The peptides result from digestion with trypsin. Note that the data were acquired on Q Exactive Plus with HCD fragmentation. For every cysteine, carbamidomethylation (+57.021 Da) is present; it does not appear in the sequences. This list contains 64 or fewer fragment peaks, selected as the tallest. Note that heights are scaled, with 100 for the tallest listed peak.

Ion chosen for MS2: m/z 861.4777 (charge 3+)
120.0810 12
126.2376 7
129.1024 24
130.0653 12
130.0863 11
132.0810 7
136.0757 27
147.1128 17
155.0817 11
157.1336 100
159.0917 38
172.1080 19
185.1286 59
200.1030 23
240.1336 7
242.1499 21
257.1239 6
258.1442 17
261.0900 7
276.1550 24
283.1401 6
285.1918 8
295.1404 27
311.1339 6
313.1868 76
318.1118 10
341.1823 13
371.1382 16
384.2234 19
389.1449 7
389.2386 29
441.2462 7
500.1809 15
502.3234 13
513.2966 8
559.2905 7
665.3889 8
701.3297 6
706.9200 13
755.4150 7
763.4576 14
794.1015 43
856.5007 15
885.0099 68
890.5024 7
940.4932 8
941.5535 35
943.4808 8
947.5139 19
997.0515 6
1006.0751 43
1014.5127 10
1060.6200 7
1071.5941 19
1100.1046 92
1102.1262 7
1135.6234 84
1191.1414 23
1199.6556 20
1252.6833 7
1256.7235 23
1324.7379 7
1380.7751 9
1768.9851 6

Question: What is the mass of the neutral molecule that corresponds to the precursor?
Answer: 2581.411 Da, from (m/z − 1.00728) × 3.

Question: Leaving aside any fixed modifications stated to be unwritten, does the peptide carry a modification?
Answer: No modification to report.

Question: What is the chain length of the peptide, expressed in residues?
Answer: 23 amino acid residues.

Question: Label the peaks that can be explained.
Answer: y_1-H2O (129.1024); y_1-NH3 (130.0863); immonium Y (136.0757); y_1 (147.1128); int. GP (155.0817); a_2 (157.1336); immonium W (159.0917); int. QA-CO (172.1080); b_2 (185.1286); int. QA (200.1030); int. LQ (242.1499); int. QAG (257.1239); y_2-H2O (258.1442); int. ME (261.0900); y_2 (276.1550); int. GPQ (283.1401); a_3 (285.1918); b_3 (313.1868); int. GME (318.1118); b_4 (384.2234); y_3 (389.2386); b_5 (441.2462); y_4 (502.3234); int. GWLR (513.2966); y_5 (665.3889); b_7 (701.3297); y_12++ (706.9200); y_13++ (763.4576); y_14++ (856.5007); y_15++ (885.0099); y_7 (890.5024); y_16++ (941.5535); y_8 (947.5139); y_17++ (1006.0751); y_18++ (1071.5941); y_19++ (1100.1046); y_20++ (1135.6234); y_21-NH3++ (1191.1414); y_21++ (1199.6556); y_11 (1256.7235)

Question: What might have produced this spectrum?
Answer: ALQAGMEIGWLRPVIGPQYLLEK (very high)